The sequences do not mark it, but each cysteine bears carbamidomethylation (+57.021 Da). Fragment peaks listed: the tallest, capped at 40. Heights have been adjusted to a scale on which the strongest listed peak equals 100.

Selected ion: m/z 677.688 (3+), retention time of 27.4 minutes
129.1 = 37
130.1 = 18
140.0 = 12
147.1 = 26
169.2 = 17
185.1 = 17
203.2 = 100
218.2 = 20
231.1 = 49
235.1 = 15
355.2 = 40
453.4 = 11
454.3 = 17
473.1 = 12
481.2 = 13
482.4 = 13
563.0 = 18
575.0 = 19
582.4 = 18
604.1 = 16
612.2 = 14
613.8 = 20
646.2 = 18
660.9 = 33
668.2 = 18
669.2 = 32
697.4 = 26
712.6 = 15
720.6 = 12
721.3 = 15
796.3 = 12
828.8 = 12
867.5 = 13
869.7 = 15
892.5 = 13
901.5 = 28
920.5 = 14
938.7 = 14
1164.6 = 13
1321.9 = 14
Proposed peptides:
* TEETLHPVGEAAVDKVHAK (confidence 0.99)
Modifications: none
Formula: C88H143N25O30
Share of listed intensity explained: 56%
Bonds covered: 12 of 18
Protein: Propionyl-CoA carboxylase beta chain (MSMEG_1813, A0QTE7)
Organism: Mycolicibacterium smegmatis
Residues whose order the peaks leave open: T1-E2, E3-H6, G9-E10, A12-V13
Peak labels:
- 147.1: y1
- 218.2: y2
- 355.2: y3
- 454.3: y4
- 582.4: y5
- 697.4: y6
- 867.5: y8
- 938.7: y9
- 563.0: y11(2+)
- 612.2: y12(2+)
- 660.9: y13(2+)
- 231.1: b2
- 1164.6: b11
- 668.2: b13(2+)
- 129.1: y1-H2O
- 720.6: y14-H2O(2+)
- 203.2: a2

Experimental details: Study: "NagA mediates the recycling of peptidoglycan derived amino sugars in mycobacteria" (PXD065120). The specimen is from Mycolicibacterium smegmatis. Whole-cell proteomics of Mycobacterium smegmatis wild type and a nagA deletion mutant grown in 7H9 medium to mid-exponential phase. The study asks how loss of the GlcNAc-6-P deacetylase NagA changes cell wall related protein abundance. Recorded for this sample: material: whole cells; medium: Middlebrook 7H9; time: mid-exponential phase (OD600 0.8); genotype: wild type. The protease used was trypsin. MS/MS acquired on Orbitrap Fusion. Fragment masses are of low resolution, good to about 0.5 m/z.